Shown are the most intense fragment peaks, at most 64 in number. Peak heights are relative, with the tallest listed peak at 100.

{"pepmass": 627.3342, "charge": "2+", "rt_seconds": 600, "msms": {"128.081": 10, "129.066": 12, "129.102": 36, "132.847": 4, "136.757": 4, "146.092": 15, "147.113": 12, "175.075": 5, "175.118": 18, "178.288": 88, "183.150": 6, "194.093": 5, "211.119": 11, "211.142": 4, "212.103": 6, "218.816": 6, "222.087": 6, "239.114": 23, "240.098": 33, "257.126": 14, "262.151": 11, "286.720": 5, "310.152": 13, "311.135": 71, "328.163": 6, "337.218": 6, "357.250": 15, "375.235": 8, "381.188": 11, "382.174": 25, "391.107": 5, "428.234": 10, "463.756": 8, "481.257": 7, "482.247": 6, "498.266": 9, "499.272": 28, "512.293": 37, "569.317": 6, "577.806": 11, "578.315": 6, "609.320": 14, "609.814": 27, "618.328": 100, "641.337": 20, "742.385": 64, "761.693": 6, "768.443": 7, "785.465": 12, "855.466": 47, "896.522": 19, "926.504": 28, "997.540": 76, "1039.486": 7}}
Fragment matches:
  618.328 precursor-H2O^2
  997.540 y9
  311.135 b3-NH3
  855.466 y7
  512.293 y4
  240.098 b2-NH3
  926.504 y8
  499.272 y9^2
  382.174 b4-NH3
  239.114 b2-H2O
  641.337 y5
  175.118 y1
  257.126 b2
  310.152 b3-H2O
  262.151 y2
  381.188 b4-H2O
  428.234 y7^2
  463.756 y8^2
  375.235 y3
  328.163 b3
Top candidate: QQAALTEHLSR - 0.99
Modified residues: none | Calculated mass: 1252.6524 Da | Explained intensity: 56% | Bond coverage: 8 of 10 | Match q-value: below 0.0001 | From protein: Leucine-rich repeat-containing protein 46 (Lrrc46, Q9DAP0) | Protein's organism: Mus musculus

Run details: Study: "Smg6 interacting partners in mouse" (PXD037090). The sample derives from Mus musculus. Sample conditions: material: chromatoid body from testis; genotype: Smg6 germ-cell conditional knockout (Ngn3-Cre); extract: DDX4 immunoprecipitation (chromatoid body isolation). The protease here was trypsin. Fragment spectra were generated by HCD and measured on LTQ Orbitrap Elite.